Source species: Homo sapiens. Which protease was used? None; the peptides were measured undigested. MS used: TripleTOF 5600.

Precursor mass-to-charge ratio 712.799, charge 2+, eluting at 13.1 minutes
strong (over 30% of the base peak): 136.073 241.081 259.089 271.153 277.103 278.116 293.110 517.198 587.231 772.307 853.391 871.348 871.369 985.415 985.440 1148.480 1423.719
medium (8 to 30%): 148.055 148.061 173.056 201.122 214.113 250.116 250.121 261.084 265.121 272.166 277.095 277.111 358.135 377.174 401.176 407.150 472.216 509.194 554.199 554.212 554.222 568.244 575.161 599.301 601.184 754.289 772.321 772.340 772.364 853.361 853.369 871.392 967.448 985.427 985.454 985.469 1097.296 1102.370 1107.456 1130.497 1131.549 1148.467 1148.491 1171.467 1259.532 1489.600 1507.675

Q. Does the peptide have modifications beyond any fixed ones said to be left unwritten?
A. None.

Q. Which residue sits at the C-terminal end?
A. It is glutamate (E).

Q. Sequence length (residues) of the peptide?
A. Residue count: 13.

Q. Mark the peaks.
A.
mz,ion
148.061,y1 +E
277.103,y2 +E
554.212,y4 +NY
472.216,b5
587.231,b6 +D
772.307,b8 +GQ
871.369,b9 +V
985.427,b10 +N
1148.480,b11 +Y
259.089,y2-18
754.289,b8-18
853.369,b9-18
1130.497,b11-18
1259.532,b12-18
272.166,a3
358.135,internal GDGQ
407.150,internal NYE
136.073,immonium Y

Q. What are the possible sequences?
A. ADIDGDGQVNYEE
Match probability: 99%

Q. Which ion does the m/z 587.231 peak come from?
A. What appears at m/z 587.231 is b6, namely the first 6 residues (ADIDGD), charge 1+.

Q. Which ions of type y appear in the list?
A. y1, y2 and y4.

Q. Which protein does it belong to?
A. Calmodulin-1 (CALM1, P0DP23), residues 129 to 141.

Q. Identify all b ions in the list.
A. b5, b6, b8, b9, b10 and b11.